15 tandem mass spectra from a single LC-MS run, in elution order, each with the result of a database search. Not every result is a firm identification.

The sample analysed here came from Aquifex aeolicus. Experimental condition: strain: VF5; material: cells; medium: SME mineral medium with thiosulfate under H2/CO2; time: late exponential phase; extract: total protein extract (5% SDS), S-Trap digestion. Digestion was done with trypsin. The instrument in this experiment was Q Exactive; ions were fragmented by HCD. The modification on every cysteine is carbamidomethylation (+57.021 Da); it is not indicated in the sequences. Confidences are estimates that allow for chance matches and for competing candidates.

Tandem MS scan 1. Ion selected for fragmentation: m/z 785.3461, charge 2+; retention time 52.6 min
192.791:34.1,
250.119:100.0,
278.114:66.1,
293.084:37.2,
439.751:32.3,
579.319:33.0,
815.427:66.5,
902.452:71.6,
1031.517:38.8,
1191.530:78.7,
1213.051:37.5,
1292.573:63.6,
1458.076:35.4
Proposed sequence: NYTCESPQIQSDK [high]
Formula: C64H100N18O26S
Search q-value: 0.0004
Protein match: Spermatogenesis-associated protein 20-like TRX domain-containing protein (aq_2146, O67902)
Residues: 669-681
Species: Aquifex aeolicus
Fragment annotation: 815.427 [y7]; 902.452 [y8]; 1031.517 [y9]; 1191.530 [y10]; 1292.573 [y11]; 278.114 [b2]; 250.119 [a2]

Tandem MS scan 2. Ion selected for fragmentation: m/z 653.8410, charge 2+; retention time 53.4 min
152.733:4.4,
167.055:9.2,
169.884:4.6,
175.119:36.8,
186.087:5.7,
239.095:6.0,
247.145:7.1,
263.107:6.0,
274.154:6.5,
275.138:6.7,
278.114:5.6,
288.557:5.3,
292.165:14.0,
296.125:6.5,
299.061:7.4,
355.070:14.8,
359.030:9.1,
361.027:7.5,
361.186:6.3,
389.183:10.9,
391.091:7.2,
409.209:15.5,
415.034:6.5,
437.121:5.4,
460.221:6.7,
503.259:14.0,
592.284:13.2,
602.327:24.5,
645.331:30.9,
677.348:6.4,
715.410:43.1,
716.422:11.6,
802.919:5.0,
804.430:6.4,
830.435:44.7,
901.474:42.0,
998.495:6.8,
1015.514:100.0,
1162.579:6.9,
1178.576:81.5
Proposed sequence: KYNADLVVNDR [very high]
Formula: C56H91N17O19
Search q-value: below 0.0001
Protein match: Thiamine-phosphate synthase 1 (thiE1, O66833)
Residues: 59-69
Species: Aquifex aeolicus
Fragment annotation: 175.119 [y1]; 503.259 [y4]; 602.327 [y5]; 715.410 [y6]; 830.435 [y7]; 901.474 [y8]; 1015.514 [y9]; 1178.576 [y10]; 292.165 [b2]; 804.430 [b7]; 998.495 [y9-NH3]; 274.154 [b2-H2O]; 275.138 [b2-NH3]; 389.183 [b3-NH3]; 460.221 [b4-NH3]; 645.331 [precursor-NH3++]; 186.087 [int. NA]; 278.114 [int. YN]

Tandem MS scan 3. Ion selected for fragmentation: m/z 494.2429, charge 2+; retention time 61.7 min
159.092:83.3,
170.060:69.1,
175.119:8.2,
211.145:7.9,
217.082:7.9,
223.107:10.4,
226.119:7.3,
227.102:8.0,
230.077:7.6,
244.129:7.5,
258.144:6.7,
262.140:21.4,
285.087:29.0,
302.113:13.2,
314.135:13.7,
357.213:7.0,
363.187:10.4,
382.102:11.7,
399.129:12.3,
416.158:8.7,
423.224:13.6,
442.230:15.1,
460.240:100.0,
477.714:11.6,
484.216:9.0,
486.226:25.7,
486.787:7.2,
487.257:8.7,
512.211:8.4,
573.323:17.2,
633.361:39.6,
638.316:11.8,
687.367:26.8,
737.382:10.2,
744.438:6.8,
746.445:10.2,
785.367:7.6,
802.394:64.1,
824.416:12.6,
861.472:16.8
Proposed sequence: YSVTFQDK [high]
Formula: C45H66N10O15
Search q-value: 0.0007
Protein match: Uncharacterized protein (aq_644, O66885)
Residues: 106-113
Species: Aquifex aeolicus
Fragment annotation: 262.140 [y2]; 638.316 [y5]; 737.382 [y6]; 824.416 [y7]; 244.129 [y2-H2O]; 223.107 [a2]
Likely co-fragmented peptide: WDNLPTDK, 2+, precursor 494.74. Ions: 302.113 [b2]; 363.187 [y3]; 416.158 [b3]; 460.240 [y4]; 573.323 [y5]; 687.367 [y6]; 802.394 [y7]

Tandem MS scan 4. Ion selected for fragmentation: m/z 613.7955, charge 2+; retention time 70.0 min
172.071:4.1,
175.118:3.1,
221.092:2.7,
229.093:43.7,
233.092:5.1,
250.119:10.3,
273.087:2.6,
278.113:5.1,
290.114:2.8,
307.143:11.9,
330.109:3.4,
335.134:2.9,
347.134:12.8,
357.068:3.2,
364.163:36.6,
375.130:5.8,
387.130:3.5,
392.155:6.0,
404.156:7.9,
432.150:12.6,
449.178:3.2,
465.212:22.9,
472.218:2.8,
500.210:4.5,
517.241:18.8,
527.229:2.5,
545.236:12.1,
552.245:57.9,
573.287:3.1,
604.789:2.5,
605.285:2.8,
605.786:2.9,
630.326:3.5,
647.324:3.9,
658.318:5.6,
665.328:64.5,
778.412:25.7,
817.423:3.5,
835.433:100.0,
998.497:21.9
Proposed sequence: GGNYGLLSTGCK [very high]
Formula: C51H83N15O18S
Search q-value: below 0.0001
Protein match: Ribosome hibernation promoting factor (hpf, O67537)
Residues: 205-216
Species: Aquifex aeolicus
Fragment annotation: 307.143 [y2]; 364.163 [y3]; 465.212 [y4]; 552.245 [y5]; 665.328 [y6]; 778.412 [y7]; 835.433 [y8]; 998.497 [y9]; 229.093 [b3]; 392.155 [b4]; 449.178 [b5]; 290.114 [y2-NH3]; 347.134 [y3-NH3]; 647.324 [y6-H2O]; 817.423 [y8-H2O]; 375.130 [b4-NH3]; 432.150 [b5-NH3]; 545.236 [b6-NH3]; 658.318 [b7-NH3]; 604.789 [precursor-H2O++]; 605.285 [precursor-NH3++]; 172.071 [int. GN]; 221.092 [int. YG]; 250.119 [int. NY-CO]; 278.113 [int. NY]; 335.134 [int. GNY]; 605.786 [precursor-NH3++ isotope]

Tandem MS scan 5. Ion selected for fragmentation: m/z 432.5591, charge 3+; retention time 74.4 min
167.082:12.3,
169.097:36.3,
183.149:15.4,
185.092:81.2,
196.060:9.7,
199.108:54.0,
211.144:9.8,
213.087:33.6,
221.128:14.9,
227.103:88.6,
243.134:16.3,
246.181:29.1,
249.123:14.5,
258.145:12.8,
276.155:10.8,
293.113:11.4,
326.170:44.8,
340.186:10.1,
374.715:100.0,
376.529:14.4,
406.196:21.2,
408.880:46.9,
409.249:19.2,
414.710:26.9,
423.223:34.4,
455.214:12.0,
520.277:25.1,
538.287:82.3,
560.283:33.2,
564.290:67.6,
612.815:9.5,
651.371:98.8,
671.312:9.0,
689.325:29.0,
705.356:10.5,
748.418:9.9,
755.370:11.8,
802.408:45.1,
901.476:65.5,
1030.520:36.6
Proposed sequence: APPEVIEHFEK [very high]
Formula: C60H90N14O18
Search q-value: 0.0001
Protein match: Thioredoxin reductase (trxB, O66790)
Residues: 190-200
Species: Aquifex aeolicus
Fragment annotation: 276.155 [y2]; 423.223 [y3]; 560.283 [y4]; 689.325 [y5]; 802.408 [y6]; 901.476 [y7]; 1030.520 [y8]; 564.290 [y9++]; 376.529 [y9+++]; 612.815 [y10++]; 408.880 [y10+++]; 169.097 [b2]; 258.145 [y2-H2O]; 406.196 [y3-NH3]; 671.312 [y5-H2O]; 326.170 [int. PEV]; 705.356 [int. PEVIEH]

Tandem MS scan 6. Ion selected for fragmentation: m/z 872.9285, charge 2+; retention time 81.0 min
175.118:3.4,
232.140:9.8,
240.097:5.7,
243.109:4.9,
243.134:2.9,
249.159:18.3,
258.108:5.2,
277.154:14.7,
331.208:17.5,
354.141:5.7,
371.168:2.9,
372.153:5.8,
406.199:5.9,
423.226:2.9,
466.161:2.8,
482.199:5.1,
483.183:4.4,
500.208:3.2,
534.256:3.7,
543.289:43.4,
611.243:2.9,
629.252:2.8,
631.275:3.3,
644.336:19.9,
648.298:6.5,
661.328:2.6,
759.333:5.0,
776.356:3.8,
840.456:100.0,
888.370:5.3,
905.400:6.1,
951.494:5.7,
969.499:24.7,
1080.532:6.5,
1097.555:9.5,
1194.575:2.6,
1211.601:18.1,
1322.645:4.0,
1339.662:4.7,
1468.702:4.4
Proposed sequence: YLEQNQEPVTPDVGR [very high]
Formula: C75H117N21O27
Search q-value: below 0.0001
Protein match: Putative gluconeogenesis factor (aq_778, O66974)
Residues: 270-284
Species: Aquifex aeolicus
Fragment annotation: 175.118 [y1]; 232.140 [y2]; 331.208 [y3]; 543.289 [y5]; 644.336 [y6]; 840.456 [y8]; 969.499 [y9]; 1097.555 [y10]; 1211.601 [y11]; 1339.662 [y12]; 1468.702 [y13]; 277.154 [b2]; 406.199 [b3]; 534.256 [b4]; 648.298 [b5]; 776.356 [b6]; 905.400 [b7]; 951.494 [y9-H2O]; 1080.532 [y10-NH3]; 1194.575 [y11-NH3]; 1322.645 [y12-NH3]; 661.328 [y12-H2O++]; 631.275 [b5-NH3]; 759.333 [b6-NH3]; 888.370 [b7-NH3]; 249.159 [a2]; 240.097 [int. EQ-H2O]; 243.109 [int. QN]; 243.134 [int. LE]; 258.108 [int. EQ]; 354.141 [int. EQN-H2O]; 371.168 [int. QNQ]; 372.153 [int. EQN]; 500.208 [int. EQNQ]

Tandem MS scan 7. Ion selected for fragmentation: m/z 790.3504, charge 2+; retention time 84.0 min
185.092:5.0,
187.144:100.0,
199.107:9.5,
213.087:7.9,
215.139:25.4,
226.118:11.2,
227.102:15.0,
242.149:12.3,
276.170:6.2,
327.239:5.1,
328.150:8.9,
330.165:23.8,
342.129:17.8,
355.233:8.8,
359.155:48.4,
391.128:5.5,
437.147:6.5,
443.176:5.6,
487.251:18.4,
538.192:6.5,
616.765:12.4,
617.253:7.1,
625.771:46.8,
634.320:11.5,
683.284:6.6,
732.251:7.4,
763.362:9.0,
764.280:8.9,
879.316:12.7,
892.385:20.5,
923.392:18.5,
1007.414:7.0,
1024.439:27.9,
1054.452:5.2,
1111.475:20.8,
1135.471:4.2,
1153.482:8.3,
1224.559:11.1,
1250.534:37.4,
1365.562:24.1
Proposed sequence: TIDPETCEFKPQD [very high]
Formula: C67H102N16O26S
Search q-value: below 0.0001
Protein match: Succinyl-CoA ligase alpha subunit (sucD1, O67729)
Residues: 356-368
Species: Aquifex aeolicus
Fragment annotation: 359.155 [y3]; 487.251 [y4]; 634.320 [y5]; 763.362 [y6]; 923.392 [y7]; 1024.439 [y8]; 1153.482 [y9]; 1250.534 [y10]; 625.771 [y10++]; 1365.562 [y11]; 683.284 [y11++]; 215.139 [b2]; 330.165 [b3]; 342.129 [y3-NH3]; 1007.414 [y8-NH3]; 1135.471 [y9-H2O]; 616.765 [y10-H2O++]; 617.253 [y10-NH3++]; 187.144 [a2]; 185.092 [int. DP-CO]; 199.107 [int. PE-CO]; 213.087 [int. DP]; 226.118 [int. PQ]; 227.102 [int. PE]; 276.170 [int. FK]; 328.150 [int. PET]; 391.128 [int. ETC]; 437.147 [int. CEF]; 443.176 [int. DPET]; 538.192 [int. TCEF]

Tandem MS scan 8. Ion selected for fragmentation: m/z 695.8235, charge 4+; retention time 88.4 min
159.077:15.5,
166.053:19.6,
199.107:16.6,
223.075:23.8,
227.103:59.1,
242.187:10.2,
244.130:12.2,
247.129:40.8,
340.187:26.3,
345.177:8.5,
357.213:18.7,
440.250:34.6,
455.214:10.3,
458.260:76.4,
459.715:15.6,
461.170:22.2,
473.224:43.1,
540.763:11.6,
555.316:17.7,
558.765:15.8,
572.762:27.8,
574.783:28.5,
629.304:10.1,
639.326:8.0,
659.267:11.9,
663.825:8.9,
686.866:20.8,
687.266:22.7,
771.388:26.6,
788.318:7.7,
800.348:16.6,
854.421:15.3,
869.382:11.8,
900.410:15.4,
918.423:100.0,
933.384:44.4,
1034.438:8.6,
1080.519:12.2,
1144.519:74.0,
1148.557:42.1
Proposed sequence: KLEEEEQIKEGHTFTDEQASDLGM[Oxidation] [low]
Fragment annotation: 166.053 [y1]; 223.075 [y2]; 242.187 [b2]; 629.304 [b5]; 159.077 [y2-CH4SO]; 869.382 [b7-NH3]
Likely co-fragmented peptide: KDITPTDM[Oxidation]PELD, 2+, precursor 695.82. Ions: 244.130 [b2]; 247.129 [y2]; 357.213 [b3]; 458.260 [b4]; 473.224 [y4]; 555.316 [b5]; 771.388 [b7]; 918.423 [b8]; 933.384 [y8]; 1034.438 [y9]; 1144.519 [b10]

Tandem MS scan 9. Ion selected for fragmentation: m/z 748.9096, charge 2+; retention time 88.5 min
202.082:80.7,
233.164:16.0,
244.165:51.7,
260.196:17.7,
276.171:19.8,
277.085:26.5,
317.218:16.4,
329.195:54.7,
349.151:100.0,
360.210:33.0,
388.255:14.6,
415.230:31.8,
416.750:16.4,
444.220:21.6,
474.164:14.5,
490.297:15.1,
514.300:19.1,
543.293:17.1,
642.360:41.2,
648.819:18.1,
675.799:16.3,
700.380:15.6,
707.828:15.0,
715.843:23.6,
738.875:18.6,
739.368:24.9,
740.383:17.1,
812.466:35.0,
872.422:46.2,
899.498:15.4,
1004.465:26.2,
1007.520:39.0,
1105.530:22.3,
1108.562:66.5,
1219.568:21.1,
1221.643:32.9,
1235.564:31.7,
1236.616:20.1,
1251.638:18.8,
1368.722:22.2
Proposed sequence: KFITGSQAFAEAVK [high]
Formula: C69H109N17O20
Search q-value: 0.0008
Protein match: Ferredoxin oxidoreductase alpha subunit (forA2, O67229)
Residues: 21-34
Species: Aquifex aeolicus
Fragment annotation: 317.218 [y3]; 1007.520 [y10]; 1108.562 [y11]; 1221.643 [y12]; 1368.722 [y13]; 276.171 [b2]; 490.297 [b4]; 1251.638 [b12]
Likely co-fragmented peptide: M[Oxidation]ENTMGDWVGNPK, 2+, precursor 747.82. Ions: 244.165 [y2]; 277.085 [b2]; 415.230 [y4]; 514.300 [y5]; 700.380 [y6]; 872.422 [y8]

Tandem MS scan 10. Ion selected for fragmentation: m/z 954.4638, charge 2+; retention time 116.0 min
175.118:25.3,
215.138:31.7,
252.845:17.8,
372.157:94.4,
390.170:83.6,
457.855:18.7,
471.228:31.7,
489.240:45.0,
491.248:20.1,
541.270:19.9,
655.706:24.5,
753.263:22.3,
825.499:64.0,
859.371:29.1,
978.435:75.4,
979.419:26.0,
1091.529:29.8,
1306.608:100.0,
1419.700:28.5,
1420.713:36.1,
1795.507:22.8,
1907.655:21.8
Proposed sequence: EIM[Oxidation]VINTLGETAEDTQK [high]
Formula: C79H134N20O32S
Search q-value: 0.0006
Protein match: TldD protein (tldD, O67819)
Residues: 146-162
Species: Aquifex aeolicus
Fragment annotation: 491.248 [y4]; 978.435 [y9]; 1091.529 [y10]; 1306.608 [y12]; 1419.700 [y13]; 390.170 [b3]; 489.240 [b4]; 372.157 [b3-H2O]; 471.228 [b4-H2O]; 215.138 [a2]; 1420.713 [y13 isotope]

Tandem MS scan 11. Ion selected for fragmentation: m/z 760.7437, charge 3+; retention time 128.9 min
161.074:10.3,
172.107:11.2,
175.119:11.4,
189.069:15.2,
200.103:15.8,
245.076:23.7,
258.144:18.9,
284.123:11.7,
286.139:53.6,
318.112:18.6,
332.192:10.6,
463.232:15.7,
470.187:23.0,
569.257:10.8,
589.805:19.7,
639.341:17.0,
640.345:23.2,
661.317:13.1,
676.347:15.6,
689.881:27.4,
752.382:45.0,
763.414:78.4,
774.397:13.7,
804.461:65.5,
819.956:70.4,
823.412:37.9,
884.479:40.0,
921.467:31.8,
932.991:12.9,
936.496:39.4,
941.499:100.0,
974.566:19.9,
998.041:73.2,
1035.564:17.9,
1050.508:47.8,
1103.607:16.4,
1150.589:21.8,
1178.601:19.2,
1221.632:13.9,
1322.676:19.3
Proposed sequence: DGILNELFVVQARPETVHSR [high]
Formula: C100H162N30O31
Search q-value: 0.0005
Protein match: Phosphoenolpyruvate synthase (ppsA, O67899)
Residues: 329-348
Species: Aquifex aeolicus
Fragment annotation: 175.119 [y1]; 640.345 [y11++]; 689.881 [y12++]; 763.414 [y13++]; 819.956 [y14++]; 884.479 [y15++]; 998.041 [y17++]; 286.139 [b3]; 941.499 [b17++]; 932.991 [b17-NH3++]; 258.144 [a3]
Likely co-fragmented peptide: QATADVLFNVMNAK, 2+, precursor 761.39. Ions: 200.103 [b2]; 332.192 [y3]; 463.232 [y4]; 676.347 [y6]; 823.412 [y7]; 936.496 [y8]; 1035.564 [y9]; 1150.589 [y10]; 1221.632 [y11]; 1322.676 [y12]

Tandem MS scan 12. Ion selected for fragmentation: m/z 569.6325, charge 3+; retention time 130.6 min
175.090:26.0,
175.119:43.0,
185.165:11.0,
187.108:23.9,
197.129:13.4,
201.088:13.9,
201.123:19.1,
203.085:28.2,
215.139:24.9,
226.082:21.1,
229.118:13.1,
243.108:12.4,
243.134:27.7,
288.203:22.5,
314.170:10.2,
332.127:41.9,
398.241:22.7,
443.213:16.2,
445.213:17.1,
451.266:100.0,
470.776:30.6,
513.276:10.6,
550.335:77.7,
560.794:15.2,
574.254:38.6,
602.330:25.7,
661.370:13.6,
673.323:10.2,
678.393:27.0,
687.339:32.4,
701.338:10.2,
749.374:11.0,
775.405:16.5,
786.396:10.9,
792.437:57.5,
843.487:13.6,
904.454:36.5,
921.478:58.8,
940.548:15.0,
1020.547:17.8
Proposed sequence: MAEIELVENQVYLR [very high]
Formula: C75H123N19O24S
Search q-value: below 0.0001
Protein match: Uncharacterized protein aq_914 (aq_914, O67059)
Residues: 87-100
Species: Aquifex aeolicus
Fragment annotation: 175.119 [y1]; 288.203 [y2]; 451.266 [y3]; 550.335 [y4]; 678.393 [y5]; 792.437 [y6]; 921.478 [y7]; 1020.547 [y8]; 203.085 [b2]; 332.127 [b3]; 445.213 [b4]; 574.254 [b5]; 687.339 [b6]; 661.370 [y5-NH3]; 775.405 [y6-NH3]; 904.454 [y7-NH3]; 175.090 [a2]; 201.088 [int. AE]; 201.123 [int. VE-CO]; 215.139 [int. EI-CO]; 229.118 [int. VE]; 243.108 [int. NQ]; 243.134 [int. EI]; 314.170 [int. AEI]; 443.213 [int. AEIE]

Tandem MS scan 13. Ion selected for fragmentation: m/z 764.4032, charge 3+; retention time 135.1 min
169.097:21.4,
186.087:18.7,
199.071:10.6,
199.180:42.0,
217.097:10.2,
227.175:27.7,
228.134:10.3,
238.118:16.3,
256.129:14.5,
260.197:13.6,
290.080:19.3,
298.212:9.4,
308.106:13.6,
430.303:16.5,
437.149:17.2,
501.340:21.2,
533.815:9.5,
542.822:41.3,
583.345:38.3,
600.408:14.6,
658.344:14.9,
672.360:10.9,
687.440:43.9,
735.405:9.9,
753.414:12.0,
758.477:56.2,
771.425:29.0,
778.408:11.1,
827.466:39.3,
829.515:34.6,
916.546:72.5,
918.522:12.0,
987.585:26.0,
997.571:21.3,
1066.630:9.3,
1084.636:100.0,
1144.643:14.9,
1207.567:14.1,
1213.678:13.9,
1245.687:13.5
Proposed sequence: LIASTEGVFCEPASAASVAGLIK [very high]
Formula: C101H167N25O33S
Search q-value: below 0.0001
Protein match: Threonine synthase (thrC2, O66740)
Residues: 279-301
Species: Aquifex aeolicus
Fragment annotation: 260.197 [y2]; 430.303 [y4]; 501.340 [y5]; 600.408 [y6]; 687.440 [y7]; 758.477 [y8]; 829.515 [y9]; 916.546 [y10]; 987.585 [y11]; 1084.636 [y12]; 542.822 [y12++]; 1213.678 [y13]; 227.175 [b2]; 298.212 [b3]; 672.360 [b7]; 771.425 [b8]; 1207.567 [b11]; 1066.630 [y12-H2O]; 533.815 [y12-H2O++]; 753.414 [b8-H2O]; 199.180 [a2]; 169.097 [int. PA]; 228.134 [int. VAG]; 238.118 [int. PAS-H2O]; 256.129 [int. PAS]; 290.080 [int. CE]; 308.106 [int. FC]; 437.149 [int. FCE]

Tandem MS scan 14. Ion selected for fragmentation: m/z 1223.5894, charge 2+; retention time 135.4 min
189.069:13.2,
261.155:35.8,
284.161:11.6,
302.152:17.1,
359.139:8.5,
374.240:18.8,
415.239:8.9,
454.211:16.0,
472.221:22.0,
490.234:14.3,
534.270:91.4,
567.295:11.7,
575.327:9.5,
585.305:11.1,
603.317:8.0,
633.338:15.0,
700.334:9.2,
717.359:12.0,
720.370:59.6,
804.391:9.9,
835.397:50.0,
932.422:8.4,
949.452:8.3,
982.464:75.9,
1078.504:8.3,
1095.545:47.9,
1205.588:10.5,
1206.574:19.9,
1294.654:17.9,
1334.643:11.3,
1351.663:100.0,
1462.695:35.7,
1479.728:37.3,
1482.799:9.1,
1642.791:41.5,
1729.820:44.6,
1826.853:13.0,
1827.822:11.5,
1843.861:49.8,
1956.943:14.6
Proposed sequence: MGISTLNSYQGAQIFDSVCLNK [very high]
Formula: C105H168N28O35S2
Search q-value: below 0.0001
Protein match: Glutamate synthase [NADPH] large chain (gltB, O67512)
Residues: 732-753
Species: Aquifex aeolicus
Fragment annotation: 261.155 [y2]; 374.240 [y3]; 534.270 [y4]; 633.338 [y5]; 720.370 [y6]; 835.397 [y7]; 982.464 [y8]; 1095.545 [y9]; 1294.654 [y11]; 1351.663 [y12]; 1479.728 [y13]; 1642.791 [y14]; 1729.820 [y15]; 1843.861 [y16]; 1956.943 [y17]; 189.069 [b2]; 302.152 [b3]; 490.234 [b5]; 603.317 [b6]; 717.359 [b7]; 804.391 [b8]; 1205.588 [y10-H2O]; 1206.574 [y10-NH3]; 1334.643 [y12-NH3]; 1462.695 [y13-NH3]; 472.221 [b5-H2O]; 585.305 [b6-H2O]; 700.334 [b7-NH3]; 949.452 [b9-H2O]

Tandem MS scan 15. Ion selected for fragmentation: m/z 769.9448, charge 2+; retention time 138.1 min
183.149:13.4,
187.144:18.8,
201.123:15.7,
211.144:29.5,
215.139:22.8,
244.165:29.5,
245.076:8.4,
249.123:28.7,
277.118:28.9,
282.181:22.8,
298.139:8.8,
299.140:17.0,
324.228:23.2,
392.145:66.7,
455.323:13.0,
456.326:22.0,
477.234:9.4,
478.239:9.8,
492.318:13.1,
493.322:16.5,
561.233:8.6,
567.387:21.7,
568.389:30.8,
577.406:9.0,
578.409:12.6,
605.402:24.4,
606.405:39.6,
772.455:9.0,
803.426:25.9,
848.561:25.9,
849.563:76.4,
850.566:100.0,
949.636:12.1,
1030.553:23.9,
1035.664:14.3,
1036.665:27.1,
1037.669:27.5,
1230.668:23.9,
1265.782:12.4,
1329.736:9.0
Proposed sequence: FEDISVPLAPLLPK [high]
Formula: C74H119N15O20
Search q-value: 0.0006
Protein match: Sulfide-quinone reductase (sqr, O67931)
Residues: 55-68
Species: Aquifex aeolicus
Fragment annotation: 244.165 [y2]; 567.387 [y5]; 848.561 [y8]; 277.118 [b2]; 392.145 [b3]; 249.123 [a2]; 282.181 [int. PLA]; 324.228 [int. PLL]; 492.318 [int. PLAPL]; 605.402 [int. PLAPLL]